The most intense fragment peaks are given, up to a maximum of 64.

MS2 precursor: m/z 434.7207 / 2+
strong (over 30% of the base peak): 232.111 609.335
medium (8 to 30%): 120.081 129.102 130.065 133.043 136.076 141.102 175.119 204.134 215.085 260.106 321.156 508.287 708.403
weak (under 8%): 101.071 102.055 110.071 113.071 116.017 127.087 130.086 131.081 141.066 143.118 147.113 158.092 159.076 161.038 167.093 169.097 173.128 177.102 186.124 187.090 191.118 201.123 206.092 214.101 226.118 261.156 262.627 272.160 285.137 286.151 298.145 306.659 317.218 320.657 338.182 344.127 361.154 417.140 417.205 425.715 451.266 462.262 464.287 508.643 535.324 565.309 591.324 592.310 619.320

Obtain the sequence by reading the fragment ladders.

Precursor m/z 434.7207, charge 2+, neutral mass 867.427 Da.

y ladder (C-terminus first), start = water + proton (19.018):
y1 175.119: +156.101 = R
y2 338.182: +163.063 = Y
y3 451.266: +113.084 = L/I
y4 508.287: +57.021 = G
y5 609.335: +101.048 = T
y6 708.403: +99.068 = V
The gap from the last y ion to the whole peptide (MH+) is 160.03, which corresponds to C(+57.02)

The b series goes from the N-terminus, and its starting value is a proton (1.007):
b2 260.106: +259.099 = maybe C(+57.02) + V, or M + Q; order not shown
b3 361.154: +101.048 = T

The peptide assignment is C(cam)VTGIYR, for which the calculated mass is 867.427 Da. These steps cannot tell L from I.

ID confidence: 0.99
Matched peaks: 131.08 int(TG-CO); 133.04 a1; 136.08 immonium Y; 141.07 int(TG-H2O); 158.09 y1-NH3; 159.08 int(TG); 173.13 int(VT-CO); 175.12 y1; 201.12 int(VT); 232.11 a2; 260.11 b2; 272.16 int(TGI); 321.16 y2-NH3; 338.18 y2; 361.15 b3; 425.72 p-H2O^2; 451.27 y3; 508.29 y4; 591.32 y5-H2O; 592.31 y5-NH3; 609.34 y5; 708.40 y6